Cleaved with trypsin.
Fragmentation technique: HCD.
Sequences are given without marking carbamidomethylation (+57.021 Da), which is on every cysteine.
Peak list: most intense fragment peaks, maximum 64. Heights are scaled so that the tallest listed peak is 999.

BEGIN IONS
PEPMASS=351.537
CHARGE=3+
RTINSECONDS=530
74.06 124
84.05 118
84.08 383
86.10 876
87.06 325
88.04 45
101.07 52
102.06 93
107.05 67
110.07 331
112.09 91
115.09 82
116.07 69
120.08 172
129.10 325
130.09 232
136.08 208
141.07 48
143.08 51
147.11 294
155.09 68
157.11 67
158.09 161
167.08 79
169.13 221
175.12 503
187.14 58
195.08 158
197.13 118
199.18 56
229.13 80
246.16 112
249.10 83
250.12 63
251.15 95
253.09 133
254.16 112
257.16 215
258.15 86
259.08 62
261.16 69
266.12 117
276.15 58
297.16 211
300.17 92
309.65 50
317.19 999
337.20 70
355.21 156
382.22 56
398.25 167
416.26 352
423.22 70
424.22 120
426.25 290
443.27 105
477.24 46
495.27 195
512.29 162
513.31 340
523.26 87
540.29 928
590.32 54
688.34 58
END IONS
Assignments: y1 at 175.12; y2 at 246.16; y3 at 317.19; y4 at 416.26; y5 at 513.31; y5 2+ at 257.16; b2 at 254.16; b3 at 355.21; b4 at 426.25; b5 at 540.29; y1-H2O at 157.11; y1-NH3 at 158.09; y2-NH3 at 229.13; y3-NH3 at 300.17; y4-H2O at 398.25; b3-H2O at 337.20; b5-NH3 at 523.26; a5 at 512.29; T immonium at 74.06; N immonium at 87.06; R-NH3 immonium at 112.09
Call: RPTANPVAAR (very high, 99%)
Calculated mass: 1051.5887 Da
Explained intensity: 48%
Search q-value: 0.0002
Neutral mass: 1051.589 Da